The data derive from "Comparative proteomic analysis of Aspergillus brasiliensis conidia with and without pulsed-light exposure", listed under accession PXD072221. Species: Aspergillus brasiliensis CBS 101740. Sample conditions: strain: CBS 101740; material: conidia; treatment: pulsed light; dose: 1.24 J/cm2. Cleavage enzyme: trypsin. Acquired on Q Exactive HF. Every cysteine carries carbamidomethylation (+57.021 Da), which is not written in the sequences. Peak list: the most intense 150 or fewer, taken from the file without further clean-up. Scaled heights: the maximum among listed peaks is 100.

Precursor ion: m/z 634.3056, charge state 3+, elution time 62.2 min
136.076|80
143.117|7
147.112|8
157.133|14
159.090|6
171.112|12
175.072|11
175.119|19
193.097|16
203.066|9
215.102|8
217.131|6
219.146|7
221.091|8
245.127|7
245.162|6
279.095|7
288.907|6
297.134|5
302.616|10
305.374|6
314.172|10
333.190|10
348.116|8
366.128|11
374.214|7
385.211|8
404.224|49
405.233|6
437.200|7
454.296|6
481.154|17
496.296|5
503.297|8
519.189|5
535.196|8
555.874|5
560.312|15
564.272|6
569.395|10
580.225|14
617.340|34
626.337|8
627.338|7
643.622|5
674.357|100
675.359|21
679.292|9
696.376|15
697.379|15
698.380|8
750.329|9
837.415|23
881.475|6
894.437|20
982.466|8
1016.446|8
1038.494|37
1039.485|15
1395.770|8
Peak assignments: 175.119 -> y1; 333.190 -> y3; 404.224 -> y4; 503.297 -> y5; 560.312 -> y6; 617.340 -> y7; 674.357 -> y8; 837.415 -> y9; 894.437 -> y10; 1038.494 -> y12; 203.066 -> b2; 366.128 -> b3; 481.154 -> b4; 580.225 -> b5; 679.292 -> b6; 750.329 -> b7; 245.127 -> y2-NH3; 348.116 -> b3-H2O; 175.072 -> a2; 143.117 -> internal-VA-CO; 171.112 -> internal-VA; 193.097 -> internal-GY-CO; 215.102 -> internal-DV; 221.091 -> internal-GY; 279.095 -> internal-YD; 314.172 -> internal-DVV; 136.076 -> immonium Y; 675.359 -> y8 isotope
Proposed sequence: DSYDVVAIGSGYGGGVAASR
Confidence: 99%
Alternatives: -
Modified residues: none | Calculated mass: 1899.8963 Da | Explained intensity: 70% | Bonds covered: 16 of 19 | Neutral mass: 1899.895 Da | Order not shown by the fragments: D1-S2, G9-S10, A18-S19